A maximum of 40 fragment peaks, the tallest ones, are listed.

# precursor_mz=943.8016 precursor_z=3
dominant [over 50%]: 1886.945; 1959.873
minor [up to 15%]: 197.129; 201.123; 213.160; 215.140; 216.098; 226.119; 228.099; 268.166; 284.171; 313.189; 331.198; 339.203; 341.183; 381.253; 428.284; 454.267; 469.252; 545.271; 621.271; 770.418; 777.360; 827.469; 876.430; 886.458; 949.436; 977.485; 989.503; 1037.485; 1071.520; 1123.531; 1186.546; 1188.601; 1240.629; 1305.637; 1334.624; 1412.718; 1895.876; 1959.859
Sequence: ASSILLTAIPQIC(cam)QM(ox)DWDSTINAHK, probability 0.90
Modified residues: carbamidomethylation on C13 and oxidation on M15
Precursor mass error: -0.3 ppm
Share of listed intensity explained: 37%
Backbone bonds with an ion: 6 of 24
Protein match: S-methyl-5'-thioadenosine phosphorylase (mtap, Q7ZV22)
Protein's organism: Danio rerio
What each peak is: 228.099 is b3-H2O, 284.171 is y2, 339.203 is int IPQ, 341.183 is b4-H2O, 454.267 is b5-H2O, 469.252 is y4, 770.418 is y7, 1071.520 is y9, 1186.546 is y10, 1895.876 is y16-CH4SO, 1959.873 is y16

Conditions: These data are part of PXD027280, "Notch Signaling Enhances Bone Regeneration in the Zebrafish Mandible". Species: Danio rerio. Experimental condition: material: regenerating mandible tissue. Protein digestion was performed with trypsin. These spectra were measured on Q Exactive HF. Processing: isotope clusters collapsed and converted to charge 1; other peaks left as measured.